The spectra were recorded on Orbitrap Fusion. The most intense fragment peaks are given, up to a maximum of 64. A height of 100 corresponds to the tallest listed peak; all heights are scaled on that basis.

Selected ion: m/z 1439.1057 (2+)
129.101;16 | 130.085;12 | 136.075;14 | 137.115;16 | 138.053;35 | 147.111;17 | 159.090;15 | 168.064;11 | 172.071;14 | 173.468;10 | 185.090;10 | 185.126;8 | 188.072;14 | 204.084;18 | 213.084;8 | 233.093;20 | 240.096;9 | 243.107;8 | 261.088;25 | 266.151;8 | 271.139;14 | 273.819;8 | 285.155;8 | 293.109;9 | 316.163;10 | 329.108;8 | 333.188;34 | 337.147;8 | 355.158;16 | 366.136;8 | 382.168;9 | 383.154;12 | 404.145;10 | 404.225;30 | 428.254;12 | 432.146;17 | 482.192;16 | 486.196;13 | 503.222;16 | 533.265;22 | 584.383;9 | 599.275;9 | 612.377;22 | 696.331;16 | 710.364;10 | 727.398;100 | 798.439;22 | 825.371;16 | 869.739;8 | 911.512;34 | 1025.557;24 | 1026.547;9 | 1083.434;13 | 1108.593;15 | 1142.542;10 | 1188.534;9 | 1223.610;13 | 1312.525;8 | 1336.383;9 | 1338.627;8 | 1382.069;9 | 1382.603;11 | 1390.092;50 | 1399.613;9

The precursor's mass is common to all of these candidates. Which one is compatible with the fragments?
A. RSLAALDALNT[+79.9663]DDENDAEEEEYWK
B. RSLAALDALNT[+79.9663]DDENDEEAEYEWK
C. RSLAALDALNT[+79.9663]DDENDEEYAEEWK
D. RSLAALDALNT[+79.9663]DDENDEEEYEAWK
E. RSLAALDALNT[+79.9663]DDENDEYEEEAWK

Which one? D, RSLAALDALNT[+79.9663]DDENDEEEYEAWK.

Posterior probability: 0.99
Annotated peaks: y1-H2O = 129.10, y1-NH3 = 130.09, Y immonium = 136.08, y1 = 147.11, W immonium = 159.09, int(LA) = 185.13, int(EY) = 293.11, y2-NH3 = 316.16, y2 = 333.19, y3 = 404.23, b4 = 428.25, y4 = 533.27, a6 = 584.38, b6 = 612.38, y5 = 696.33, b7-NH3 = 710.36, b7 = 727.40, b8 = 798.44, y6 = 825.37, b9 = 911.51, b10 = 1025.56, b10 isotope = 1026.55, y8 = 1083.43, b11-H3PO4 = 1108.59, b12-H3PO4 = 1223.61, y10 = 1312.53, b13-H3PO4 = 1338.63, precursor-H3PO4++ = 1390.09